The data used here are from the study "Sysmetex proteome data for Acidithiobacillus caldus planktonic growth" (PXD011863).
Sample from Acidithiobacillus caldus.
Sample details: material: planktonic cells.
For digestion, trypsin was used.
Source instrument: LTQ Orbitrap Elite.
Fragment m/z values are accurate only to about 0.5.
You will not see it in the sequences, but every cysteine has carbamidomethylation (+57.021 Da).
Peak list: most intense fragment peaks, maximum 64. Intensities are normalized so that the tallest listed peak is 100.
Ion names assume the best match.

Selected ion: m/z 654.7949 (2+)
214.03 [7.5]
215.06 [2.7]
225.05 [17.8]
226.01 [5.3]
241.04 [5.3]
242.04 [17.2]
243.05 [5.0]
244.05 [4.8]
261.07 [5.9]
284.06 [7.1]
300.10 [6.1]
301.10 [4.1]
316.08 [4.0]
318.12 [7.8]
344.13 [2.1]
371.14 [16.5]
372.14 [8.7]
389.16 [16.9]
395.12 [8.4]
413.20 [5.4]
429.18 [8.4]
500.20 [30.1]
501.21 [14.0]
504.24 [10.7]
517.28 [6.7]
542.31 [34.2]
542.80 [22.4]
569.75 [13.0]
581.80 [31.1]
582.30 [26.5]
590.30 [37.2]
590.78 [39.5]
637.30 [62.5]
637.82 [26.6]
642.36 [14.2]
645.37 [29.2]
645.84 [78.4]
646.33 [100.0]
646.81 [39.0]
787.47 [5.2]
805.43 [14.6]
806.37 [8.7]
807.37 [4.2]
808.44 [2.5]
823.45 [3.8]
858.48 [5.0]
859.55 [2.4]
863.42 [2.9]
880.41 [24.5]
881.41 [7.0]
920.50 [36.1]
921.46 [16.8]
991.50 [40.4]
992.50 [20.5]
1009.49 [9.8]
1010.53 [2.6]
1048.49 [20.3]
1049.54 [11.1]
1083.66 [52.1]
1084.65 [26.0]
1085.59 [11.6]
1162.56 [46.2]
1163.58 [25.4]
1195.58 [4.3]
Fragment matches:
261.07  y2
318.12  y3
371.14  y4-H2O
389.16  y4
429.18  b4
504.24  y5
569.75  y10^2
581.80  b11^2
642.36  b6
645.84  prec-H2O^2
787.47  b7-H2O
805.43  b7
823.45  y7
863.42  y8-NH3
880.41  y8
881.41  y8 isotope
920.50  b8
921.46  b8 isotope
991.50  b9
992.50  b9 isotope
1009.49  y9
1010.53  y9 isotope
1048.49  b10
1049.54  b10 isotope
1162.56  b11
1163.58  b11 isotope
1195.58  y11
Assignment: IGEEGRYDAGNQ (99%)
Mods: none | Molecular formula: C53H81N17O22 | Share of listed intensity explained: 42% | Backbone bonds with an ion: 11 of 11 | Protein: NADH-quinone oxidoreductase subunit C (nuoC, A0A1E7YRX2) | Position in protein: 191-202 | Taxon: Acidithiobacillus caldus | Observed mass: 1307.575 Da | Residues the ladder does not order: none